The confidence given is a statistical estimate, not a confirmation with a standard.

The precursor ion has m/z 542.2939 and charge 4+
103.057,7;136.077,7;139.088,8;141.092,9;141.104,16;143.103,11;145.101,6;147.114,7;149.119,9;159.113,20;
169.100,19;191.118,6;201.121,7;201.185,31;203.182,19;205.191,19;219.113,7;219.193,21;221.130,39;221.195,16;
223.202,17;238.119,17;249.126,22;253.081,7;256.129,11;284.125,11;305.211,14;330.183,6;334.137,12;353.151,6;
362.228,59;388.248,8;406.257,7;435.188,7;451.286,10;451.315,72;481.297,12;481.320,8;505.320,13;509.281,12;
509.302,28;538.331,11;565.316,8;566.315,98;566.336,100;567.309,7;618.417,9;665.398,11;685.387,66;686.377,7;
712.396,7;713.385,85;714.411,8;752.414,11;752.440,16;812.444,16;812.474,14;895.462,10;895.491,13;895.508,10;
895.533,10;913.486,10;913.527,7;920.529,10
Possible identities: {"[iTRAQ8plex]-GFGFVTFADPASVDK[iTRAQ8plex]": 0.99}
Modified residues: an iTRAQ 8-plex tag on the N-terminus and an iTRAQ 8-plex tag on K15
Molecular formula: C87[13C]14H152N22[15N]2O28
Precursor error: -7.1 ppm
Share of listed intensity explained: 58%
Backbone bonds with an ion: 11 of 14
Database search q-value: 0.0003
Protein match: RRM domain-containing protein (MSI2, A0ABI7Y174)
Stretches of unproven order: F7-D9, P10-A11
Ions assigned:
- 191.118: int. FA-CO
- 201.121: int. VT
- 219.113: int. FA
- 238.119: int. PAS-H2O
- 256.129: int. PAS
- 305.211: whole tag
- 334.137: int. FAD
- 362.228: b1
- 451.315: y1
- 481.297: a2
- 509.281: y7-H2O²⁺
- 509.302: b2
- 538.331: a3
- 566.315: b3
- 566.336: y2
- 665.398: y3
- 685.387: a4
- 713.385: b4
- 752.440: y4
- 812.474: b5
- 895.491: b6-H2O
- 913.486: b6
- 920.529: y6

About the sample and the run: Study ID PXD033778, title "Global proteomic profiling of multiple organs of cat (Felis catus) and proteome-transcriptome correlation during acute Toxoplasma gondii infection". The sample was obtained from Felis catus. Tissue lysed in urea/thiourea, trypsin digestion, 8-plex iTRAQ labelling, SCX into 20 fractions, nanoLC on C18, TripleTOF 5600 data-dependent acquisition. Sample conditions: time: 7 days post-infection. Enzyme: trypsin. Source instrument: TripleTOF 5600.